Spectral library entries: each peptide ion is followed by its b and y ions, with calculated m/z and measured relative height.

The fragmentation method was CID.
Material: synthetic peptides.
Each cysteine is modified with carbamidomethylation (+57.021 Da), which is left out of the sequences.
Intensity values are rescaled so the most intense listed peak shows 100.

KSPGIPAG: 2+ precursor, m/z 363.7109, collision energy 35
216.134 6 b2
244.129 83 y3
290.676 13 b6²⁺
326.195 24 b7²⁺
357.213 1 y4
483.293 100 b5
511.287 12 y6
580.345 1 b6
651.382 5 b7

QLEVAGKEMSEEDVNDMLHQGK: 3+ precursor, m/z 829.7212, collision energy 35
332.193 12 y3
357.192 6 y6²⁺
363.711 3 b7²⁺
371.193 9 b3
414.705 9 y7²⁺
428.232 12 b8²⁺
469.252 22 y4
470.261 16 b4
471.727 19 y8²⁺
493.752 3 b9²⁺
521.261 16 y9²⁺
537.268 9 b10²⁺
541.298 9 b5
578.774 16 y10²⁺
582.336 22 y5
598.320 25 b6
601.790 100 b11²⁺
643.296 22 y11²⁺
666.311 16 b12²⁺
707.817 38 y12²⁺
713.376 34 y6
723.824 25 b13²⁺
726.414 22 b7
751.333 62 y13²⁺
773.359 53 b14²⁺
855.457 9 b8
881.375 47 y15²⁺
887.894 16 b16²⁺
942.446 47 y8
945.422 22 y16²⁺
953.414 12 b17²⁺
973.933 72 y17²⁺
986.498 9 b9
1009.956 81 b18²⁺
1041.515 19 y9
1058.985 31 y19²⁺
1073.530 19 b10
1078.485 19 b19²⁺
1123.507 78 y20²⁺
1142.515 28 b20²⁺
1156.542 34 y10
1171.025 12 b21²⁺
1180.049 19 y21²⁺
1202.572 9 b11
1285.584 9 y11
1414.627 9 y12
1501.659 6 y13

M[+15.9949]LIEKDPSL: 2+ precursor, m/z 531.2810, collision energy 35
219.134 3 y2
261.127 38 b2
316.187 18 y3
373.691 3 b6²⁺
374.211 82 b3
401.221 5 y7²⁺
422.218 8 b7²⁺
431.214 8 y4
465.734 63 b8²⁺
503.253 22 b4
559.309 19 y5
631.348 3 b5
688.351 100 y6
746.375 24 b6
801.435 92 y7
843.428 5 b7
914.519 3 y8
930.460 16 b8

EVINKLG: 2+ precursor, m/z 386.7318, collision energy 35
189.123 11 y2
229.118 10 b2
272.676 75 y5²⁺
317.218 33 y3
322.211 1 y6²⁺
342.202 2 b3
349.216 9 b6²⁺
431.261 100 y4
544.345 41 y5
584.340 2 b5
697.424 1 b6

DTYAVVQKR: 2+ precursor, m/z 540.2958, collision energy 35
175.119 10 y1
217.082 6 b2
265.674 5 y4²⁺
303.214 9 y2
315.208 8 y5²⁺
350.727 16 y6²⁺
380.145 19 b3
431.272 37 y3
432.259 100 y7²⁺
451.182 38 b4
482.782 73 y8²⁺
530.341 86 y4
550.251 14 b5
629.409 86 y5
649.319 5 b6
700.446 71 y6
777.378 1 b7
863.510 18 y7

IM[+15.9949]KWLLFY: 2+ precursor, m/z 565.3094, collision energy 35
182.081 16 y1
261.127 33 b2
329.150 78 y2
389.222 10 b3
401.238 2 b6²⁺
442.234 22 y3
474.772 100 b7²⁺
508.767 7 y7²⁺
555.318 21 y4
575.301 7 b4
688.385 30 b5
741.397 12 y5
801.469 73 b6
869.492 57 y6
948.538 41 b7
1016.527 13 y7

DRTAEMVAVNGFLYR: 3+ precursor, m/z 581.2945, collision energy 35
175.119 5 y1
226.137 2 y3²⁺
272.135 4 b2
299.671 2 y4²⁺
328.182 2 y5²⁺
338.182 40 y2
352.655 5 b6²⁺
373.183 3 b3
385.203 11 y6²⁺
402.189 42 b7²⁺
434.737 13 y7²⁺
437.708 84 b8²⁺
444.220 4 b4
451.266 34 y3
470.256 19 y8²⁺
487.242 100 b9²⁺
519.790 8 y9²⁺
544.264 50 b10²⁺
572.774 72 b11²⁺
573.263 42 b5
585.310 1 y10²⁺
598.335 24 y4
646.309 21 b12²⁺
649.832 2 y11²⁺
655.356 63 y5
685.350 5 y12²⁺
702.851 50 b13²⁺
704.303 41 b6
735.874 7 y13²⁺
769.399 65 y6
784.382 21 b14²⁺
803.372 35 b7
868.468 19 y7
874.409 48 b8
939.505 9 y8
973.477 7 b9